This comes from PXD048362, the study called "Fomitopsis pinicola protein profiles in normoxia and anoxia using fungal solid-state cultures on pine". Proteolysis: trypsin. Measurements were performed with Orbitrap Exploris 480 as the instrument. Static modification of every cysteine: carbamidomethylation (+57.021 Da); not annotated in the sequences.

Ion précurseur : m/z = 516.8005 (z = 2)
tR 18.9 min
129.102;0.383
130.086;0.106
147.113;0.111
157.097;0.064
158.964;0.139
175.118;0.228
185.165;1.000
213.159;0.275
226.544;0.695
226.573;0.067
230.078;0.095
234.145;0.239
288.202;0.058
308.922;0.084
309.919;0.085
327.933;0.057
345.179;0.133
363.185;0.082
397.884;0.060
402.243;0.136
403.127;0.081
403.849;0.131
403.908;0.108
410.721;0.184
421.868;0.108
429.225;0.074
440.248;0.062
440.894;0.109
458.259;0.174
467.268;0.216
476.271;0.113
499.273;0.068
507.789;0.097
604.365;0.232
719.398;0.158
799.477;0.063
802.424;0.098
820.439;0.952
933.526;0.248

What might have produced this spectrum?
VLTDKLESK 0.99

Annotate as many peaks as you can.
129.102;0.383 [y1-H2O]
130.086;0.106 [y1-NH3]
147.113;0.111 [y1]
157.097;0.064 [none]
158.964;0.139 [none]
175.118;0.228 [none]
185.165;1.000 [a2]
213.159;0.275 [b2]
226.544;0.695 [none]
226.573;0.067 [none]
230.078;0.095 [none]
234.145;0.239 [y2]
288.202;0.058 [none]
308.922;0.084 [none]
309.919;0.085 [none]
327.933;0.057 [none]
345.179;0.133 [y3-H2O]
363.185;0.082 [y3]
397.884;0.060 [none]
402.243;0.136 [none]
403.127;0.081 [none]
403.849;0.131 [none]
403.908;0.108 [none]
410.721;0.184 [y7^2]
421.868;0.108 [none]
429.225;0.074 [none]
440.248;0.062 [none]
440.894;0.109 [none]
458.259;0.174 [y4-H2O]
467.268;0.216 [y8^2]
476.271;0.113 [y4]
499.273;0.068 [none]
507.789;0.097 [parent-H2O^2]
604.365;0.232 [y5]
719.398;0.158 [y6]
799.477;0.063 [none]
802.424;0.098 [y7-H2O]
820.439;0.952 [y7]
933.526;0.248 [y8]

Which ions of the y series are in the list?
y1, y2, y3, y4, y5, y6, y7 and y8.

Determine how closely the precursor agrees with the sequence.
m/z calculated: 516.8004. Resulting error: +0.2 ppm.

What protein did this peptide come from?
ubiquitinyl hydrolase 1 (DAEQUDRAFT_377961, A0A165P3J1, Daedalea quercina), residues 293 to 301 (not unique: other genes encoding it, 1).